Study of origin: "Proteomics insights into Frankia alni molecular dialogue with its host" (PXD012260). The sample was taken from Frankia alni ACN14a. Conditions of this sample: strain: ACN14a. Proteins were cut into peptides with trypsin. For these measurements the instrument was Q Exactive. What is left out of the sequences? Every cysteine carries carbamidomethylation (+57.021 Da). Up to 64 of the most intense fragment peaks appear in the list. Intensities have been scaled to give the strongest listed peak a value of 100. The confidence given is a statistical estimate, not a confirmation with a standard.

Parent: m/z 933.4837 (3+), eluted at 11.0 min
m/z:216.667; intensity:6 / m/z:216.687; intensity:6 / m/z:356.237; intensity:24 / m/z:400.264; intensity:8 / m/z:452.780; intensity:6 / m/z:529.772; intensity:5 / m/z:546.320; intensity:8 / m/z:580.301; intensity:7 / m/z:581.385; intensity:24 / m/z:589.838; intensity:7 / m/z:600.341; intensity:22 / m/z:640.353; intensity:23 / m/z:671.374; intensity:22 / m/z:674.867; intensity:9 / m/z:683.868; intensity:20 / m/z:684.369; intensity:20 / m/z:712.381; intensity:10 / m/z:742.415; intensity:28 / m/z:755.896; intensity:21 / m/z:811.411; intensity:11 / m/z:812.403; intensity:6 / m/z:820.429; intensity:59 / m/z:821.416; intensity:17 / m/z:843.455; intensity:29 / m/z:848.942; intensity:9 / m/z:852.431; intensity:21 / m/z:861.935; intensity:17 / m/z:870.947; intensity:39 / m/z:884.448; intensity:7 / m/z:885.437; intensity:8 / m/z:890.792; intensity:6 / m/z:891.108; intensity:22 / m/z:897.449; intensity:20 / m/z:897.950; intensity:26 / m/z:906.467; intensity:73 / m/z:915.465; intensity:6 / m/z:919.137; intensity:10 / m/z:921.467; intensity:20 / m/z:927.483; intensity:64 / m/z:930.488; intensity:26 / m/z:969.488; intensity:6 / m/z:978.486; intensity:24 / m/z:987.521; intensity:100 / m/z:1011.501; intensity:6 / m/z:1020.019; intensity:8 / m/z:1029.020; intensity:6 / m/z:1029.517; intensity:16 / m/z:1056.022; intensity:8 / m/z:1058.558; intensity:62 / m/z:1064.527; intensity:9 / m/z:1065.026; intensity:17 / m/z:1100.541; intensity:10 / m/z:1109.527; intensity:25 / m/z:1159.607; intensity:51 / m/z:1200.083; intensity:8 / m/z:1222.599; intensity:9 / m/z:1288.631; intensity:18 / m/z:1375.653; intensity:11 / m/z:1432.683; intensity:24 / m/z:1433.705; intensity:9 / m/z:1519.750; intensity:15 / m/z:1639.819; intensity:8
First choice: AKRPKPGPATSSTSGSETAGSTAAAERPK (0.99)
Modifications: none | Formula: C115H196N38O43 | Precursor error: -0.9 ppm | Explained intensity: 85% | Cleavages seen: 17 of 28 | From protein: OxPP cycle protein opcA (FRAAL4577, Q0RH16) | Order not fixed by the main ion series: A1-R3, P4-K5, P6-S11, A25-E26, R27-K29
Fragment ions: {"356.24": "b3", "400.26": "y3", "529.77": "y11²⁺", "546.32": "b11²⁺", "580.30": "y12²⁺", "581.39": "b5", "589.84": "b12²⁺", "600.34": "y5", "640.35": "b13²⁺", "671.37": "y6", "674.87": "b14-H2O²⁺", "683.87": "b14²⁺", "684.37": "b14²⁺+i", "712.38": "b15²⁺", "742.42": "y7", "755.90": "b16²⁺", "811.41": "b17-H2O²⁺", "820.43": "b17²⁺", "843.46": "y8", "861.94": "b18-H2O²⁺", "870.95": "b18²⁺", "897.45": "b19-H2O²⁺", "897.95": "b19-NH3²⁺", "906.47": "b19²⁺", "927.48": "precursor-H2O³⁺", "930.49": "y9", "969.49": "b21-H2O²⁺", "978.49": "b21²⁺", "987.52": "y10", "1020.02": "b22-H2O²⁺", "1029.02": "b22²⁺", "1056.02": "b23-NH3²⁺", "1058.56": "y11", "1064.53": "b23²⁺", "1065.03": "b23²⁺+i", "1100.54": "y24-H2O²⁺", "1109.53": "y24²⁺", "1159.61": "y12", "1200.08": "b26²⁺", "1288.63": "y13", "1375.65": "y14", "1432.68": "y15", "1519.75": "y16", "1639.82": "b17"}